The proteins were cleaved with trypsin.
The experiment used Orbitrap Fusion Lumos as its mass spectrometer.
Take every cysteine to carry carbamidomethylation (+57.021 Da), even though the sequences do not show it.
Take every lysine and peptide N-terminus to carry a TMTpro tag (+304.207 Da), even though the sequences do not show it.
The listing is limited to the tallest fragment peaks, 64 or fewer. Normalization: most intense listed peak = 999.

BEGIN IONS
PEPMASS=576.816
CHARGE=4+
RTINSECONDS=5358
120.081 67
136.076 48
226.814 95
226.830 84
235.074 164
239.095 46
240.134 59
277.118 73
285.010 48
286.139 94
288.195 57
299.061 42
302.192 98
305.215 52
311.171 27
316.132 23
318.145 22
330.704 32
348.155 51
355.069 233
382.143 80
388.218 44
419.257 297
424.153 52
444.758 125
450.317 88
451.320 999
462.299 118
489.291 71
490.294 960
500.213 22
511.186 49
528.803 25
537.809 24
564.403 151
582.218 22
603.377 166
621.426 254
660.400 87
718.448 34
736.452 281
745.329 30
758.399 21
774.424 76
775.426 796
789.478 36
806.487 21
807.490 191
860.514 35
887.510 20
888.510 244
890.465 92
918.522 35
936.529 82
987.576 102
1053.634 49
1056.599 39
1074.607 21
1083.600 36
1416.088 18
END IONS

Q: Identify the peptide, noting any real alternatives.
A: NAIGDIVSM(ox)FEAN(deam)GLK, probability 99%

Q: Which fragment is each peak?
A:
y1: 451.32
y2: 564.40
y3: 621.43
y4: 736.45
y5: 807.49
y6: 936.53
y7: 1083.60
b1: 419.26
b2: 490.29
b3: 603.38
b4: 660.40
b5: 775.43
b6: 888.51
b7: 987.58
b8: 1074.61
y6-H2O: 918.52
b5-NH3: 758.40
b8-H2O: 1056.60
a2: 462.30
a6: 860.51
int(SM(ox)): 235.07
int(FE): 277.12
int(IGD): 286.14
int(FEA): 348.16
int(SM(ox)F): 382.14
int(M(ox)FE): 424.15
int(SM(ox)FE): 511.19
imm(F): 120.08
cleaved tag: 305.22